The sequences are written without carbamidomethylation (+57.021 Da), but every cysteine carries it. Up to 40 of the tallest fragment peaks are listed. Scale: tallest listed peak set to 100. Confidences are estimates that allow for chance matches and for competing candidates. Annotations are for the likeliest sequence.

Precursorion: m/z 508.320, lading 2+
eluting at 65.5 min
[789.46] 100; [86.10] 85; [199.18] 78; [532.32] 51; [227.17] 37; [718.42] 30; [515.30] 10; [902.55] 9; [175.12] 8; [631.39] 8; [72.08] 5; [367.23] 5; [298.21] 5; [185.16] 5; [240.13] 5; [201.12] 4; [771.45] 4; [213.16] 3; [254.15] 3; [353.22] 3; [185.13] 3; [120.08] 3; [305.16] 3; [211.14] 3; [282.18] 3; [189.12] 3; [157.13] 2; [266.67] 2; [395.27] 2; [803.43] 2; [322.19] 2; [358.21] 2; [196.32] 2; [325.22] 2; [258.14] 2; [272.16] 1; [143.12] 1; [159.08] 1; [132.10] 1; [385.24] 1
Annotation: 175.12: y1 +R, 322.19: y2 +F, 532.32: y4 +PL, 266.67: y4²⁺, 631.39: y5 +V, 718.42: y6 +S, 789.46: y7 +A, 902.55: y8 +L, 227.17: b2 +LL, 298.21: b3 +A, 385.24: b4 +S, 305.16: y2-NH3, 515.30: y4-NH3, 771.45: y7-H2O, 367.23: b4-H2O, 199.18: a2, 157.13: int(LA-CO), 159.08: int(AS), 185.13: int(LA), 211.14: int(PL), 240.13: int(ASV-H2O), 254.15: int(LAS-H2O), 258.14: int(ASV), 272.16: int(LAS), 358.21: int(PLF), 72.08: imm. V, 86.10: imm. L/I, 120.08: imm. F
Sequences that fit: {"LLASVPLFR": 0.99}
Modified residues: none; Source protein: Carboxylic ester hydrolase (SMACR_04696, A0A8S8ZTG2); Measured neutral mass: 1014.625 Da; Stretches of unproven order: P6-L7

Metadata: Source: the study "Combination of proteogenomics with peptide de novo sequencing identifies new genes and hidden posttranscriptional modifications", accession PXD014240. The material is from Sordaria macrospora. Protein digestion was performed with trypsin.